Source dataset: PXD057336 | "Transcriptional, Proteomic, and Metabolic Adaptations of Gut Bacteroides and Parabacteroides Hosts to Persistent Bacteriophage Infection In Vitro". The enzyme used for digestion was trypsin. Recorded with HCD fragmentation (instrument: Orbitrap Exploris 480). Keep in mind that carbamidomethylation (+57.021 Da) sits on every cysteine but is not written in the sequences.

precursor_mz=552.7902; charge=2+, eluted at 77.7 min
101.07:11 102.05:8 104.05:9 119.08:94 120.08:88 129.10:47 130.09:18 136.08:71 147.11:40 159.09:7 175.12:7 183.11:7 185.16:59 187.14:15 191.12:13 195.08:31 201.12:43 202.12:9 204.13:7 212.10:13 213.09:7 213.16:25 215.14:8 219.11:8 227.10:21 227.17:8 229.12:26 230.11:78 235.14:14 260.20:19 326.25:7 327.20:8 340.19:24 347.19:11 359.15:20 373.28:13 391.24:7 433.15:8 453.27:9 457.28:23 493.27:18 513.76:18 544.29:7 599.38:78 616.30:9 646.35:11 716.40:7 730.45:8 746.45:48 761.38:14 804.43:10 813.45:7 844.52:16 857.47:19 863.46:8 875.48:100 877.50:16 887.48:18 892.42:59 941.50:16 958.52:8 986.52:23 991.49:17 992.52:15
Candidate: IVMDWIAEK
ID confidence: firm
Also possible: -
PTMs: none | Elemental formula: C51H81N11O14S | Calculated mass: 1103.5685 Da | Precursor error: -2.4 ppm | Explained intensity: 22% | Bonds covered: 6 of 8 | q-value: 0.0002 | Order not fixed by the main ion series: W5-I6, A7-E8
Ions assigned: 147.11: y1, 347.19: y3, 646.35: y5, 761.38: y6, 892.42: y7, 991.49: y8, 213.16: b2, 129.10: y1-H2O, 130.09: y1-NH3, 185.16: a2, 102.05: immonium E, 104.05: immonium M, 159.09: immonium W